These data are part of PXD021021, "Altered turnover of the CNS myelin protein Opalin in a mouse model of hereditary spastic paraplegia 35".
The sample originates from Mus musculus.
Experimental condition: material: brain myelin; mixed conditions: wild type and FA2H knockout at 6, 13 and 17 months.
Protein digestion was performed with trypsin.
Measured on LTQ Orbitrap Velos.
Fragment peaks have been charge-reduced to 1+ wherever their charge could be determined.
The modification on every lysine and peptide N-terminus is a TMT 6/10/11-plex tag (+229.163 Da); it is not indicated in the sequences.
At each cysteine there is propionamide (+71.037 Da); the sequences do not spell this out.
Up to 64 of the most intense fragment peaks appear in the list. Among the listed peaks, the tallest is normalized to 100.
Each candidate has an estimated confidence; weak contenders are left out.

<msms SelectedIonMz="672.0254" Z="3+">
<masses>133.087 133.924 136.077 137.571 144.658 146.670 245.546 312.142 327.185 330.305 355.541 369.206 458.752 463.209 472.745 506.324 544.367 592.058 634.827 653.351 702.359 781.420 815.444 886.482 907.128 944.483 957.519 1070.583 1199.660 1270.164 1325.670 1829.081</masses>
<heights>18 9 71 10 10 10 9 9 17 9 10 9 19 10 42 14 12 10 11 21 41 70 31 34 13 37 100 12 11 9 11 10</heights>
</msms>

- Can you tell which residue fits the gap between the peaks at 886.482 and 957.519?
  That is a gap of 71.037, so it matches alanine (A) (residue mass 71.037).

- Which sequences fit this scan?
  YIM[Oxidation]QYIAAITNPSQR
How sure: confident, 99%

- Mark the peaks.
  [(136.077, "immonium Y"), (506.324, "b2"), (702.359, "y6"), (781.420, "b4"), (815.444, "y7"), (886.482, "y8"), (944.483, "b5"), (957.519, "y9")]

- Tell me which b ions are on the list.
  b2, b4 and b5.

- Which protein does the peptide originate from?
  Unconventional myosin-Id (Myo1d, Q5SYD0), residues 114 to 128.